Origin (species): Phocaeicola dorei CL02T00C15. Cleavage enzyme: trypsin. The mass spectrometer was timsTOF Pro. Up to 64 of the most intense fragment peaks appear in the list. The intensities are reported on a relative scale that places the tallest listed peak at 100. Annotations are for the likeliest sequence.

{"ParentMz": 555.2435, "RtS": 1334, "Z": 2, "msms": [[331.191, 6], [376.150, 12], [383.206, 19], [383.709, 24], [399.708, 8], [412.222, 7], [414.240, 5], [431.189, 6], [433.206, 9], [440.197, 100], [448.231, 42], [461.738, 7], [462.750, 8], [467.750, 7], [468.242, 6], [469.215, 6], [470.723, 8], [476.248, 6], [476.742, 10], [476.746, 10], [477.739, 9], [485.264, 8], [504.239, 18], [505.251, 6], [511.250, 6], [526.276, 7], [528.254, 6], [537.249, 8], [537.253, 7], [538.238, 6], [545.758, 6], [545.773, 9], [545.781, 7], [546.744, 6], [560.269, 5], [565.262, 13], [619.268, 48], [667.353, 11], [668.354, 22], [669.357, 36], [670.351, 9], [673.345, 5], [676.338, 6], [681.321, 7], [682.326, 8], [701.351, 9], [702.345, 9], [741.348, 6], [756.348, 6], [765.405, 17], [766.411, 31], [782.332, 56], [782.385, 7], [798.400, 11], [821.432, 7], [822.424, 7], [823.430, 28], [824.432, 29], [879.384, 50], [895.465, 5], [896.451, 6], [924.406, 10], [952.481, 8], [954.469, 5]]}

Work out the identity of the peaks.
- y3 +EER, 433.206
- y4 +A, 504.239
- y5 +D, 619.268
- y6 +Y, 782.332
- y7 +P, 879.384
- y7^2, 440.197
- y7-H2O^2, 431.189
- int PYD, 376.150

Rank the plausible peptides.
ETPYDAEER (confidence 99%)